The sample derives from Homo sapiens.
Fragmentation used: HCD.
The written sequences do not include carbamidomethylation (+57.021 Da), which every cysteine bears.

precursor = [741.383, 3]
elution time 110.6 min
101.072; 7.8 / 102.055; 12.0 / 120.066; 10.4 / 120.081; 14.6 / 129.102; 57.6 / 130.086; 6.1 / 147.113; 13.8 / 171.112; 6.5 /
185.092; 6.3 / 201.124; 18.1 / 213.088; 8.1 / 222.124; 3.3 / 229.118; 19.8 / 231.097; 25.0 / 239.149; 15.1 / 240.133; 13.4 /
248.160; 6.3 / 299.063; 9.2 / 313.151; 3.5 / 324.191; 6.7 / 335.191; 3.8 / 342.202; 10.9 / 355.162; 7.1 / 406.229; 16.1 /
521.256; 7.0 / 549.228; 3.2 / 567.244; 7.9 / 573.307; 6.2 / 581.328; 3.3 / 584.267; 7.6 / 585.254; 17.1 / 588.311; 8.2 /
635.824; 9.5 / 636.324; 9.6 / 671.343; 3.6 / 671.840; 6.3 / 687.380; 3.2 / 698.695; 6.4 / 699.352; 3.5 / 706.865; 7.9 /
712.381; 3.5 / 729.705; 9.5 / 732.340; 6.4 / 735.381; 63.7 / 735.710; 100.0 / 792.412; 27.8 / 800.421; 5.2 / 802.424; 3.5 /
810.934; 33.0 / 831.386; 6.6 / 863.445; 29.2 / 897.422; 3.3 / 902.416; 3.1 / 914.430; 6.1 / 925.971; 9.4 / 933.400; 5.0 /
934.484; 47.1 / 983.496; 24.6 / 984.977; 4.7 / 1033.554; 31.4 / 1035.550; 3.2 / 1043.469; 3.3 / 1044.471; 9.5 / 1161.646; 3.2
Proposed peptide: QKDTEPTNFKVAAGTLDASTK (almost certain)
Modified residues: none; Elemental formula: C95H156N26O35; Explained intensity: 86%; Source protein: Condensin complex subunit 2 (NCAPH, Q15003); Protein's organism: Homo sapiens; Measured neutral mass: 2221.127 Da; Stretches of unproven order: T4-E5, P6-N8, T15-L16
Assignments:
* 101.072 = a(1)
* 102.055 = immonium E
* 120.081 = b(2)-H2O(2+)
* 129.102 = y(1)-H2O
* 130.086 = y(1)-NH3
* 147.113 = y(1)
* 171.112 = internal VA
* 201.124 = internal LD-CO
* 213.088 = internal TE-H2O
* 229.118 = internal LD
* 231.097 = internal TE
* 239.149 = b(2)-H2O
* 240.133 = b(2)-NH3
* 248.160 = y(2)
* 313.151 = internal PTN
* 335.191 = y(3)
* 355.162 = b(3)-NH3
* 406.229 = y(4)
* 521.256 = y(5)
* 581.328 = y(12)(2+)
* 584.267 = b(5)-H2O
* 585.254 = b(5)-NH3
* 588.311 = internal PTNFK
* 635.824 = b(11)-H2O(2+)
* 636.324 = b(11)-NH3(2+)
* 671.343 = b(12)-H2O(2+)
* 671.840 = b(12)-NH3(2+)
* 687.380 = internal PTNFKV
* 698.695 = y(20)(3+)
* 706.865 = b(13)-H2O(2+)
* 735.381 = y(7)
* 735.710 = parent-NH3(3+)
* 792.412 = y(8)
* 802.424 = y(16)-NH3(2+)
* 810.934 = y(16)(2+)
* 863.445 = y(9)
* 914.430 = b(8)
* 925.971 = y(18)(2+)
* 934.484 = y(10)
* 983.496 = y(19)(2+)
* 1033.554 = y(11)
* 1043.469 = b(9)-H2O
* 1044.471 = b(9)-NH3
* 1161.646 = y(12)